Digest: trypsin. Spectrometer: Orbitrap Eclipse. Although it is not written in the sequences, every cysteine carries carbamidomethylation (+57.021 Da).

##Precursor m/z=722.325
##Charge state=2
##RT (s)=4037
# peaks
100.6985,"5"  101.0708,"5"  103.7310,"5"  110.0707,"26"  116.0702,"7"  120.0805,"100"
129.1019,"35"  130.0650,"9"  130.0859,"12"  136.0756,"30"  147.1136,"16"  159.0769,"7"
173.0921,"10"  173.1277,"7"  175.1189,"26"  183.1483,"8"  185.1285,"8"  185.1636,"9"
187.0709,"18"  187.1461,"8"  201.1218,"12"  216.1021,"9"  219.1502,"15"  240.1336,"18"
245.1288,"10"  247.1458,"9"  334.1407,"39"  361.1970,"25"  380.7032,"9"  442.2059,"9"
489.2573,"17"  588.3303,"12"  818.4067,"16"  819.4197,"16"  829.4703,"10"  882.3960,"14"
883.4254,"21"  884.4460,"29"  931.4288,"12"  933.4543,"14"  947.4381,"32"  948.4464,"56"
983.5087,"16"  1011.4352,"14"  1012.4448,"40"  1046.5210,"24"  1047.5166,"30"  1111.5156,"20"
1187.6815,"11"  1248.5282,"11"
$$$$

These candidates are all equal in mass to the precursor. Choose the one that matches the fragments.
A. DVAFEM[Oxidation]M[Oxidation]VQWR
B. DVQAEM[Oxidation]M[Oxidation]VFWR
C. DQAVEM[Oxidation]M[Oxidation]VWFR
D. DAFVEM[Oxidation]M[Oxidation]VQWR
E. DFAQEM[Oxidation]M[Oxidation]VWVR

The answer is D.

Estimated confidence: 0.99
Fragment annotation: 175.12 y1 | 361.20 y2 | 489.26 y3 | 588.33 y4 | 882.40 y6 | 1011.44 y7 | 187.07 b2 | 334.14 b3 | 947.44 y7-CH4SO | 159.08 a2 | 101.07 imm Q | 120.08 imm F